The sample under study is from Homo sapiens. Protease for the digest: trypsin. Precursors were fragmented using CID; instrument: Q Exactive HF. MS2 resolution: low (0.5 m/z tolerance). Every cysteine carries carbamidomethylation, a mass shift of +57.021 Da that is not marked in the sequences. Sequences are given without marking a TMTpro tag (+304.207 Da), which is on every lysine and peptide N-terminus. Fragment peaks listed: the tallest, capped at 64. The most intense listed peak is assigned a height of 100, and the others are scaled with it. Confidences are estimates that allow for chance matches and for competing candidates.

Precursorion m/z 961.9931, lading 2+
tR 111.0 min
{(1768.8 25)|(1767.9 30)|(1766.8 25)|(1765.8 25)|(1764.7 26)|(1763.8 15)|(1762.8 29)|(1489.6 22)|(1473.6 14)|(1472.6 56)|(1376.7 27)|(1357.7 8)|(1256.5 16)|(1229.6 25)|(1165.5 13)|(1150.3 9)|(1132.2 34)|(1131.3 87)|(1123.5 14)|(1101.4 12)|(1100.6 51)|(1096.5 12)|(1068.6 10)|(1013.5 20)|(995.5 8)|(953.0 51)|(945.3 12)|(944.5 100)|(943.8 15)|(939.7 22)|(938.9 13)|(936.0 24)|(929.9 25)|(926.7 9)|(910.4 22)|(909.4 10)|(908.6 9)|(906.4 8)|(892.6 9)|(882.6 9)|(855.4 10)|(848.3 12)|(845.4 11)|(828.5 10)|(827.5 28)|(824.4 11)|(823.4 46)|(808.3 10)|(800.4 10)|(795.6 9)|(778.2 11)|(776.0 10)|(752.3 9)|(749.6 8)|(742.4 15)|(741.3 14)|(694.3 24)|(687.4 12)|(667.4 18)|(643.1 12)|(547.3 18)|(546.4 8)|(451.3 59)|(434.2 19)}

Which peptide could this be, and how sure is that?
- ELFESWCTDK (confidence 0.99)

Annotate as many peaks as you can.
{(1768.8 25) [?]|(1767.9 30) [?]|(1766.8 25) [?]|(1765.8 25) [?]|(1764.7 26) [?]|(1763.8 15) [?]|(1762.8 29) [?]|(1489.6 22) [y9]|(1473.6 14) [b9+i]|(1472.6 56) [b9]|(1376.7 27) [y8]|(1357.7 8) [b8]|(1256.5 16) [b7]|(1229.6 25) [y7]|(1165.5 13) [?]|(1150.3 9) [?]|(1132.2 34) [?]|(1131.3 87) [?]|(1123.5 14) [?]|(1101.4 12) [y6+i]|(1100.6 51) [y6]|(1096.5 12) [b6]|(1068.6 10) [a6]|(1013.5 20) [y5]|(995.5 8) [y5-H2O]|(953.0 51) [precursor-H2O²⁺]|(945.3 12) [?]|(944.5 100) [?]|(943.8 15) [?]|(939.7 22) [?]|(938.9 13) [?]|(936.0 24) [?]|(929.9 25) [?]|(926.7 9) [?]|(910.4 22) [b5]|(909.4 10) [?]|(908.6 9) [?]|(906.4 8) [?]|(892.6 9) [?]|(882.6 9) [?]|(855.4 10) [?]|(848.3 12) [?]|(845.4 11) [?]|(828.5 10) [y4+i]|(827.5 28) [y4]|(824.4 11) [b4+i]|(823.4 46) [b4]|(808.3 10) [?]|(800.4 10) [?]|(795.6 9) [?]|(778.2 11) [?]|(776.0 10) [?]|(752.3 9) [?]|(749.6 8) [?]|(742.4 15) [?]|(741.3 14) [?]|(694.3 24) [b3]|(687.4 12) [?]|(667.4 18) [y3]|(643.1 12) [?]|(547.3 18) [b2]|(546.4 8) [?]|(451.3 59) [y1]|(434.2 19) [b1]}

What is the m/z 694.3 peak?
You are looking at b3 at m/z 694.3, which corresponds to the first 3 residues (ELF), charge 1+.